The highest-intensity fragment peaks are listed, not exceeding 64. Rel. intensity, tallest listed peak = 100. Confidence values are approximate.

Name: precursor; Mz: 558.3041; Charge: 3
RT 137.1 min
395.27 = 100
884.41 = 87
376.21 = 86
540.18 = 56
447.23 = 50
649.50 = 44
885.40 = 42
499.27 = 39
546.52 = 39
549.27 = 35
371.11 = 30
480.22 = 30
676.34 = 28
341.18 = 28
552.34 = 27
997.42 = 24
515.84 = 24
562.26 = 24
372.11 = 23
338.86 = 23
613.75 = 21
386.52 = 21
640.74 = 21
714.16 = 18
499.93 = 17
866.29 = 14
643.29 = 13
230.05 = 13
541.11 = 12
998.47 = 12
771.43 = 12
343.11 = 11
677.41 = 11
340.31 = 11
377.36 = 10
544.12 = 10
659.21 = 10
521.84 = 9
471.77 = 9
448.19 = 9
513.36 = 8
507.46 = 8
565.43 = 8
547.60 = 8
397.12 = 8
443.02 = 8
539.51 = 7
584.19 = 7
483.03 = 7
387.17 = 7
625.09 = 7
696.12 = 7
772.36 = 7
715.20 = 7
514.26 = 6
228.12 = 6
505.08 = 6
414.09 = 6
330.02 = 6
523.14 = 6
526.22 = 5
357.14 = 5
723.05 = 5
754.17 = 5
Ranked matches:
1. EGLDEVAGIINDAK(+229.16) (0.99)
Modifications: a TMT 6/10/11-plex tag on K14 | Chemical formula: C69[13C]4H122N17[15N]O26 | Calculated mass: 1671.8882 Da | Share of listed intensity explained: 61% | Cleavages seen: 8 of 13 | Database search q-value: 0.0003 | Order taken from the database: E1-E5, G8-I9
Ions assigned: y4^2 at 338.86, y1 at 376.21, y1+i at 377.36, y5^2 at 395.27, b4-H2O at 397.12, y2 at 447.23, y2+i at 448.19, y7^2 at 480.22, b10^2 at 499.27, y8^2 at 515.84, b5-H2O at 526.22, b5 at 544.12, prec-H2O^3 at 552.34, y3 at 562.26, y9^2 at 565.43, b12^2 at 613.75, b6 at 643.29, b13^2 at 649.50, y4 at 676.34, y4+i at 677.41, b7 at 714.16, b7+i at 715.20, y5-H2O or b8 at 771.43, b9 at 884.41, b9+i at 885.40, b10 at 997.42, b10+i at 998.47

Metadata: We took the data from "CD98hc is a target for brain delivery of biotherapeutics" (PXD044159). The sample analysed here came from Homo sapiens. Digestion of the proteins employed trypsin. Data were collected with CID fragmentation on Orbitrap Fusion. Fragments were measured at unit resolution, so match them within 0.5 m/z.